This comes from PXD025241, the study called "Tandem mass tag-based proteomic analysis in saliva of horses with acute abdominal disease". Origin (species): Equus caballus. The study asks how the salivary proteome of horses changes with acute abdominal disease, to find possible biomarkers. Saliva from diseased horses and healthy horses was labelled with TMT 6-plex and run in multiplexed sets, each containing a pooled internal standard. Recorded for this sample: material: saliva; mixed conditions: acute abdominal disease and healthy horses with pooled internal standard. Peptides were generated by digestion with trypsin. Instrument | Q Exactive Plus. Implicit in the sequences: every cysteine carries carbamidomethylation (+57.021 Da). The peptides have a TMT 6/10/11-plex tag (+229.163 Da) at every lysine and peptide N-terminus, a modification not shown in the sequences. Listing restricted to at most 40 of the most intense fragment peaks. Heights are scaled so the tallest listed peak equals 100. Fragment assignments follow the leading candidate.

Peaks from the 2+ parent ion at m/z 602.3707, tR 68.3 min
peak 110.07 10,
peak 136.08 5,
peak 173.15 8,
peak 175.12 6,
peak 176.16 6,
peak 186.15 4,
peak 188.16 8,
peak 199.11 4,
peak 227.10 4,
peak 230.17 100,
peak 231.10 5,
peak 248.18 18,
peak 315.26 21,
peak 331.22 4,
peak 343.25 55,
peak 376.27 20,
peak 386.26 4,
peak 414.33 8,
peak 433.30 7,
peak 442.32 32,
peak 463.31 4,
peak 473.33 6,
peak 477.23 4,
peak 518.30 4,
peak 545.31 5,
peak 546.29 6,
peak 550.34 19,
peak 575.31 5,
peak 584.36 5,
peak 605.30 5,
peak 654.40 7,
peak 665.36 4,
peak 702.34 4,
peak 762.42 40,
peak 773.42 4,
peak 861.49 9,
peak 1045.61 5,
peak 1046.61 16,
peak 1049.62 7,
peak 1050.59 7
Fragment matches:
ion	m/z
y(1)	376.27
y(2)	463.31
y(3)	550.34
y(4)	665.36
y(5)	762.42
y(6)	861.49
b(1)	343.25
b(2)	442.32
b(4)	654.40
a(1)	315.26
a(2)	414.33
tag ion	230.17
Candidates, best first:
#1 LVPDSSK (99%)
PTMs: only the fixed ones | Elemental formula: C48[13C]8H96N10[15N]2O16 | Calculated monoisotopic mass: 1202.7276 Da | Explained intensity: 65% | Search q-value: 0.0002 | Protein: Mucin 5AC, oligomeric mucus/gel-forming (A0A9L0SP35) | Residues whose order the peaks leave open: none